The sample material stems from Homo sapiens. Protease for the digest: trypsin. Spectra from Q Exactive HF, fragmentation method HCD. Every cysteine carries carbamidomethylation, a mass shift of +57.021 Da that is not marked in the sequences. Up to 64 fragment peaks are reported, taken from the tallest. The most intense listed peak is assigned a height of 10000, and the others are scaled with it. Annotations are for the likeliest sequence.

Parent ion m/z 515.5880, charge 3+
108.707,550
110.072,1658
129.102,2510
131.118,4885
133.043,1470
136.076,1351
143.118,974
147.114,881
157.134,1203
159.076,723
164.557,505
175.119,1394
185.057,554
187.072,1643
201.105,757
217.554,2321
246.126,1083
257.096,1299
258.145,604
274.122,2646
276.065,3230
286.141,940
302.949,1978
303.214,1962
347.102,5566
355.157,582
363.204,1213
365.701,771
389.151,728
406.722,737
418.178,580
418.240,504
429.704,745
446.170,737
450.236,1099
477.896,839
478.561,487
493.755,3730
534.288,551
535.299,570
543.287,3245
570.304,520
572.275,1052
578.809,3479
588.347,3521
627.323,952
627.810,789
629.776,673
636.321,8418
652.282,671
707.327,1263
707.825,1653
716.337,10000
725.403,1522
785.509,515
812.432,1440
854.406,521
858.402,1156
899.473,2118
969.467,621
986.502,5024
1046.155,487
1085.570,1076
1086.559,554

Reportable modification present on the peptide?
Yes: deamidation on N3.

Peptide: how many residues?
Residues: 14.

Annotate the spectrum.
- 147.114: y1 +K
- 303.214: y2 +R
- 418.240: y3 +D
- 588.347: y5 +GL
- 725.403: y6 +H
- 363.204: y6²⁺
- 812.432: y7 +S
- 406.722: y7²⁺
- 899.473: y8 +S
- 450.236: y8²⁺
- 986.502: y9 +S
- 493.755: y9²⁺
- 1085.570: y10 +V
- 543.287: y10²⁺
- 578.809: y11²⁺ +A
- 636.321: y12²⁺ +N[Deamidated]
- 716.337: y13²⁺ +C
- 477.896: y13³⁺
- 274.122: b2 +IC
- 389.151: b3 +N[Deamidated]
- 129.102: y1-H2O
- 969.467: y9-NH3
- 534.288: y10-H2O²⁺
- 570.304: y11-NH3²⁺
- 627.323: y12-H2O²⁺
- 627.810: y12-NH3²⁺
- 707.327: y13-H2O²⁺
- 707.825: y13-NH3²⁺
- 246.126: a2
- 159.076: internal N[Deamidated]A-CO
- 187.072: internal N[Deamidated]A
- 258.145: internal AVS
- 276.065: internal CN[Deamidated]
- 286.141: internal N[Deamidated]AV
- 347.102: internal CN[Deamidated]A
- 446.170: internal CN[Deamidated]AV
- 110.072: imm H
- 133.043: imm C(cam)

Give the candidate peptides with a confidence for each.
1) ICN[Deamidated]AVSSSHGLDRK (0.99)